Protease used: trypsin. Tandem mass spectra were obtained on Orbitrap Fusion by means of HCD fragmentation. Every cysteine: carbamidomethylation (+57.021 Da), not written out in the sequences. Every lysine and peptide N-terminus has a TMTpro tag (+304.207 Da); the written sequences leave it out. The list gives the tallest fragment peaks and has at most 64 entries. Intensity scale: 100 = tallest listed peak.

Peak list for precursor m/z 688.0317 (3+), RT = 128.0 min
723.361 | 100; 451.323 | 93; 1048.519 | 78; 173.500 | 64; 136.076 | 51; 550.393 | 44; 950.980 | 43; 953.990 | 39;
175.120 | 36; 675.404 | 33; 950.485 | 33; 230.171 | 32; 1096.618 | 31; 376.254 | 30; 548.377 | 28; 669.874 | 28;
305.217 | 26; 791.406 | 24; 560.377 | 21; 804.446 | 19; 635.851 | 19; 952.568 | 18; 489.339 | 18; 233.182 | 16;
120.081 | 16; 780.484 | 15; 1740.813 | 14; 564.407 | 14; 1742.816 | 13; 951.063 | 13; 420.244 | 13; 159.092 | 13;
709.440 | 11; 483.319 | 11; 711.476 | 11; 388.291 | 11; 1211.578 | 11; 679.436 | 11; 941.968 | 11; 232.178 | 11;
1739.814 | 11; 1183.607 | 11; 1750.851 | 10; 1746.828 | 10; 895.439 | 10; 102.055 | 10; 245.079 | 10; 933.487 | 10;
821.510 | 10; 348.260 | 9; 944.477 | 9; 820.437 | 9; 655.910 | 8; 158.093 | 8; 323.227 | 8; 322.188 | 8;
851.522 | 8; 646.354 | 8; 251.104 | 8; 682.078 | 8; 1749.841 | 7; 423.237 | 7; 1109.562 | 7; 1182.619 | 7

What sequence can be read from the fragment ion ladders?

Charge 3+ and m/z 688.0317 put the neutral mass of the precursor at 2061.073 Da.

y ions, from the C-terminus, starting at water plus a proton (19.018):
y1 451.323: +432.305 = K(+304.21)
y2 550.393: +99.070 = V
y3 679.436: +129.043 = E
y4 780.484: +101.048 = T
y5 851.522: +71.038 = A
The last y ion falls 1210.56 short of MH+, which corresponds to a gap that this step does not resolve

b ions read from the N-terminal end; the starting point is a proton (1.007):
b1 376.254: +375.247 = A with the terminal +304.21
b2 489.339: +113.085 = L/I
b3 560.377: +71.038 = A
b4 675.404: +115.027 = D
b5 804.446: +129.042 = E
b6 933.487: +129.041 = E
b7 1048.519: +115.032 = D
b8 1211.578: +163.059 = Y

The match is AIADEEDYATEVK (calculated mass 2061.076 Da). Telling L from I takes more than these masses.

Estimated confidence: 0.99
Assigned peaks: 102.06 is immonium E, 136.08 is immonium Y, 305.22 is intact tag, 348.26 is a(1), 376.25 is b(1), 451.32 is y(1), 489.34 is b(2), 550.39 is y(2), 560.38 is b(3), 675.40 is b(4), 679.44 is y(3), 780.48 is y(4), 804.45 is b(5), 851.52 is y(5), 933.49 is b(6), 1048.52 is b(7), 1211.58 is b(8)